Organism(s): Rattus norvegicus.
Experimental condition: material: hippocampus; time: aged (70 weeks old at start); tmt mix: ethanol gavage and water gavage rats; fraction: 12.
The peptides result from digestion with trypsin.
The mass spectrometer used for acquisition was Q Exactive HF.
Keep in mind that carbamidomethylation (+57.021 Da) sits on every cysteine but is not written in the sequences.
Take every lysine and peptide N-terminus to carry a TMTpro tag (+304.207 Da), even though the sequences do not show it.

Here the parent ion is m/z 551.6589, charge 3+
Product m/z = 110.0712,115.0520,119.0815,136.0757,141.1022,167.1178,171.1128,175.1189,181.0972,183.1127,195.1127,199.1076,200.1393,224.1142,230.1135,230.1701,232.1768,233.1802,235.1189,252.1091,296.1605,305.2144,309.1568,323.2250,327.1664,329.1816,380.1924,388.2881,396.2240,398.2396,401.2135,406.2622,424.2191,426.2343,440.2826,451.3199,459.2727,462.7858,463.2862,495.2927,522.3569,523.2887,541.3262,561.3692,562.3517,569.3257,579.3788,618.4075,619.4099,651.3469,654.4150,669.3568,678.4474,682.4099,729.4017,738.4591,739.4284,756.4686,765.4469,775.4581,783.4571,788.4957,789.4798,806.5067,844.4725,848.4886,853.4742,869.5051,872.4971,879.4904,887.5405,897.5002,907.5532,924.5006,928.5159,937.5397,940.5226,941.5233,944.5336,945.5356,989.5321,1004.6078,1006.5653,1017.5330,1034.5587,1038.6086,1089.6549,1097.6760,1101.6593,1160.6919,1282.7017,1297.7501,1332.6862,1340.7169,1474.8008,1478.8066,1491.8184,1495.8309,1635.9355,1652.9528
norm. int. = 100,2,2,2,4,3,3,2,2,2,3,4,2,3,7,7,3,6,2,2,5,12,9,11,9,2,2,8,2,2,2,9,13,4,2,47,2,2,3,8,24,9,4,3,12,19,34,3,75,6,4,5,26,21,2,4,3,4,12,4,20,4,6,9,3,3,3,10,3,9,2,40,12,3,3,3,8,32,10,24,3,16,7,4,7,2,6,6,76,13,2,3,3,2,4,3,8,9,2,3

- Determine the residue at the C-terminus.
  It is lysine (K).

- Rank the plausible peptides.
  TYLTNHPAK (99%)

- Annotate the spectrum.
  Imm-H 110.0712
Imm-Y 136.0757
int NH-CO 224.1142
int HP 235.1189
int NH 252.1091
whole tag 305.2144
int LTN 329.1816
b1 406.2622
y1 451.3199
y2 522.3569
a2 541.3262
b2 569.3257
y3 619.4099
a3 654.4150
b3 682.4099
y4-H2O 738.4591
y4 756.4686
b4-H2O 765.4469
b4 783.4571
a5 869.5051
b5-H2O 879.4904
b5 897.5002
a6 1006.5653
b6-NH3 1017.5330
b6 1034.5587
precursor 1652.9528

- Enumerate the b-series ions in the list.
  b1, b2, b3, b4, b5 and b6.

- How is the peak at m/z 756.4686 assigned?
  m/z: 756.4686 | Ion: y4 | Description: the last 4 residues (HPAK), charge 1+

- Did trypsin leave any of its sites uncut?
  None.